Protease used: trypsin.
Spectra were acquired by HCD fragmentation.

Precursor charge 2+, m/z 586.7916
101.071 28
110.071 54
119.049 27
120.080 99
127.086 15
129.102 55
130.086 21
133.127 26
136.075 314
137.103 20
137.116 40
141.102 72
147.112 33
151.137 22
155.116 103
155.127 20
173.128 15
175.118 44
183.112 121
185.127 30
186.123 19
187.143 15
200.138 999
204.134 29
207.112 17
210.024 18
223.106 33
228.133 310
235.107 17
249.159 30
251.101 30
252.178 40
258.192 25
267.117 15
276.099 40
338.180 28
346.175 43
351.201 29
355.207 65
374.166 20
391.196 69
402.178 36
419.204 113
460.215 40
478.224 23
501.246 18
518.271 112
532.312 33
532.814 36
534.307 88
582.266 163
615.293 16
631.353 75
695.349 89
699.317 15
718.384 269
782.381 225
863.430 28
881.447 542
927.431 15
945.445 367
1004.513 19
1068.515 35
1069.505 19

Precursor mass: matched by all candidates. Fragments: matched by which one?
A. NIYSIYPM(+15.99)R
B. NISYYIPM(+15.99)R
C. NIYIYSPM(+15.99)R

NIYSIYPM(+15.99)R, listed as A.

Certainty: 99%
Explained peaks: y1 = 175.118, y3 = 419.204, y4 = 582.266, y5 = 695.349, y6 = 782.381, y7 = 945.445, b2 = 228.133, b3 = 391.196, b4 = 478.224, y3-CH4SO = 355.207, y3-NH3 = 402.178, y4-CH4SO = 518.271, y5-CH4SO = 631.353, y6-CH4SO = 718.384, y7-CH4SO = 881.447, y7-H2O = 927.431, b3-NH3 = 374.166, b4-H2O = 460.215, a2 = 200.138, internal YS-CO = 223.106, internal YS = 251.101, imm. Y = 136.075